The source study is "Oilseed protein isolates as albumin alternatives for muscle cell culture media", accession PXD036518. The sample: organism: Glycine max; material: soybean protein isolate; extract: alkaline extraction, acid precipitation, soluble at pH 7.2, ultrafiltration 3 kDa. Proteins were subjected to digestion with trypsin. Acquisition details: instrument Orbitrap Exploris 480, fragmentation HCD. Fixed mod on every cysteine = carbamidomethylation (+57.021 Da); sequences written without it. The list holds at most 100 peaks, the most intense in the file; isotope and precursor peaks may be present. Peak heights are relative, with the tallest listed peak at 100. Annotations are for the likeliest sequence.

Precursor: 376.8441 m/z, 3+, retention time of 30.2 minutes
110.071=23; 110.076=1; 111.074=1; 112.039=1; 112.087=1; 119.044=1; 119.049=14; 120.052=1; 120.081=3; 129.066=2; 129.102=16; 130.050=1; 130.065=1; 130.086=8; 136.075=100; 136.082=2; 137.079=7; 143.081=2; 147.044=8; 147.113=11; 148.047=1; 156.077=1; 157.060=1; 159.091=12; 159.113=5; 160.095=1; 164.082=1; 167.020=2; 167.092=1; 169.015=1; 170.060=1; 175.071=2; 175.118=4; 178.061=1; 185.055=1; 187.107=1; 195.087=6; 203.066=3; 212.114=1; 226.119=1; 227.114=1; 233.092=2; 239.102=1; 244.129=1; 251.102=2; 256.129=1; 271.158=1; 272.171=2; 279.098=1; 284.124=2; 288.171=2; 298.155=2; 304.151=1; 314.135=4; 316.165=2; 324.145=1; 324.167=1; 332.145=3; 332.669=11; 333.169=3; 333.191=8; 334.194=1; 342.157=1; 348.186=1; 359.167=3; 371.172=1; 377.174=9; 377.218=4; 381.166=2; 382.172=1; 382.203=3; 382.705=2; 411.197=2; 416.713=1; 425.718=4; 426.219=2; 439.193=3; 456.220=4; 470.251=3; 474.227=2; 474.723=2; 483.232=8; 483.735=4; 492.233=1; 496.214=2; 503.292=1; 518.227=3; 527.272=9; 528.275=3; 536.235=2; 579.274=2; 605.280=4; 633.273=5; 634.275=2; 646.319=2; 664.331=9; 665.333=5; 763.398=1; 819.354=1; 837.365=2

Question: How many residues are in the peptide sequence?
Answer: Number of residues: 9.

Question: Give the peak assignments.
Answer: 110.071 = imm(H) | 111.074 = imm(H) isotope | 129.102 = y1-H2O | 130.086 = y1-NH3 | 136.075 = imm(Y) | 137.079 = imm(Y) isotope | 147.113 = y1 | 159.091 = imm(W) | 159.113 = internal SV-CO | 160.095 = imm(W) isotope | 167.092 = internal HG-CO | 175.071 = internal DS-CO | 185.055 = internal DS-H2O | 187.107 = internal SV | 195.087 = internal HG | 203.066 = internal DS | 227.114 = y3-NH3^2+ | 251.102 = a2 | 279.098 = b2 | 316.165 = y2-NH3 | 324.145 = internal HW | 324.167 = internal SVH | 332.145 = internal HGH | 332.669 = y5^2+ | 333.169 = y5^2+ isotope | 333.191 = y2 | 334.194 = y2 isotope | 371.172 = precursor-NH3^3+ | 381.166 = internal GHW | 382.172 = internal GHW isotope | 382.203 = y6^2+ | 382.705 = y6^2+ isotope | 416.713 = y7-H2O^2+ | 425.718 = y7^2+ | 426.219 = y7^2+ isotope | 439.193 = internal DSVH | 470.251 = y3 | 474.227 = y8-H2O^2+ | 483.232 = y8^2+ | 483.735 = y8^2+ isotope | 518.227 = internal HGHW | 527.272 = y4 | 528.275 = y4 isotope | 664.331 = y5 | 665.333 = y5 isotope | 763.398 = y6

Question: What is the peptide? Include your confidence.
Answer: {"YDSVHGHWK": 0.99}

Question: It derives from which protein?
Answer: Glyceraldehyde-3-phosphate dehydrogenase (LOC100781161, I1JXG9, Glycine max), residues 49 to 57; the same sequence is also encoded elsewhere (other genes: 4).

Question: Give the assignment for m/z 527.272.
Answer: The peak at m/z 527.272 is the ion y4, which here means the last 4 residues (GHWK), charge 1+.

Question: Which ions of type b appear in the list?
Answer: b2.

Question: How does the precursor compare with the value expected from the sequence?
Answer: The calculated value is m/z 376.8456, and the resulting error is -3.9 ppm.